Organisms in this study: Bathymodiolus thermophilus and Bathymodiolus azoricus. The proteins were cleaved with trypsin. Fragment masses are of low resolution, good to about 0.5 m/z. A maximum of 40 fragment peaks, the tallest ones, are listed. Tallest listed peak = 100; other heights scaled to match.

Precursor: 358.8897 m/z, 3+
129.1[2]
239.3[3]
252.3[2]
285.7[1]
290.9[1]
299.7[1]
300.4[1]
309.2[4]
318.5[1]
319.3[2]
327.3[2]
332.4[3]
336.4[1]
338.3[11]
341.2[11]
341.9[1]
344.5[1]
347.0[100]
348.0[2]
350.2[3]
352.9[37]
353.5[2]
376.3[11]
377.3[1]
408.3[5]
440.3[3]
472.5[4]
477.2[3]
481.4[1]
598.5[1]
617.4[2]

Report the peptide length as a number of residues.
Peptide length = 11 residues.

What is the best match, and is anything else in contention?
- LKVVGTTGATK | 99%

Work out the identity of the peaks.
y5²⁺	239.3
y7-H2O²⁺	309.2
b3	341.2
b7²⁺	350.2
prec-H2O³⁺	352.9
y4	376.3
y4 M+1	377.3
y9-H2O²⁺	408.3
b4	440.3
y10-H2O²⁺	472.5
y5	477.2
y7-H2O	617.4

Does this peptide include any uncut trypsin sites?
Yes: after K2 (1 in all).

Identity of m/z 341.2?
Peak m/z 341.2 -> b3: the first 3 residues (LKV), charge 1+.

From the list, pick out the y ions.
y4 and y5.

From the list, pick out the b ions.
b3, b4 and b7.